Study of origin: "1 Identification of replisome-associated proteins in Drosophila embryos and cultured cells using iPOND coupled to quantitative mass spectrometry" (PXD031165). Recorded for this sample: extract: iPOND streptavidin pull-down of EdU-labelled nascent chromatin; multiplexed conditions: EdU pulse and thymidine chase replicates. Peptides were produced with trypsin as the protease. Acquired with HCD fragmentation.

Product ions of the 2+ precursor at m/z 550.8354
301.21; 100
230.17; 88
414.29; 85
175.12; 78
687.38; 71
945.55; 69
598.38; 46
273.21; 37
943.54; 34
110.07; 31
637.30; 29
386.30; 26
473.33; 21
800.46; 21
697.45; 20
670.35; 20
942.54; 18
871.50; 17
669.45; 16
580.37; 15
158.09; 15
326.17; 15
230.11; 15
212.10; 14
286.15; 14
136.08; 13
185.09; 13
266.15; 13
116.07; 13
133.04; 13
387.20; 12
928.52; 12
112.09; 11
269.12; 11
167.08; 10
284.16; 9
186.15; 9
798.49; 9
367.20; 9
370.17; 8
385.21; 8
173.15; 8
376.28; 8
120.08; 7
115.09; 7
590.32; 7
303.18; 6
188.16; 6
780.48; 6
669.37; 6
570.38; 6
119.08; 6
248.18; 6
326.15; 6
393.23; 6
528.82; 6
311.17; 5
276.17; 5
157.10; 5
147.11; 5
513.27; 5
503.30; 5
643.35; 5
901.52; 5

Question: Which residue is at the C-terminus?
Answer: Arginine, symbol R.

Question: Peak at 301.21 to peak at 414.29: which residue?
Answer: The residue mass of leucine or isoleucine (L/I) is 113.08, which matches the gap of 113.08.

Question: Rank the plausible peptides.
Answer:
- [+229.1629]-ALPSSLQR (99%)

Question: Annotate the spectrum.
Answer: y1 (175.12) | y2 (303.18) | y4 (503.30) | y5 (590.32) | y6 (687.38) | y7 (800.46) | b1 (301.21) | b2 (414.29) | b4 (598.38) | b6 (798.49) | y1-NH3 (158.09) | y2-NH3 (286.15) | y6-H2O (669.37) | y6-NH3 (670.35) | b4-H2O (580.37) | b6-H2O (780.48) | a1 (273.21) | a2 (386.30) | a4 (570.38) | int PS-CO (157.10) | int PS-H2O (167.08) | int PS (185.09) | int LPSS (385.21) | int PSSLQ (513.27) | imm R-NH3 (112.09) | whole tag (230.17)

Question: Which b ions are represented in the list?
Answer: b1, b2, b4 and b6.

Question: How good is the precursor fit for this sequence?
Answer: Computed m/z 550.8349, giving +0.9 ppm error.

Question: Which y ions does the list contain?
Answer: y1, y2, y4, y5, y6 and y7.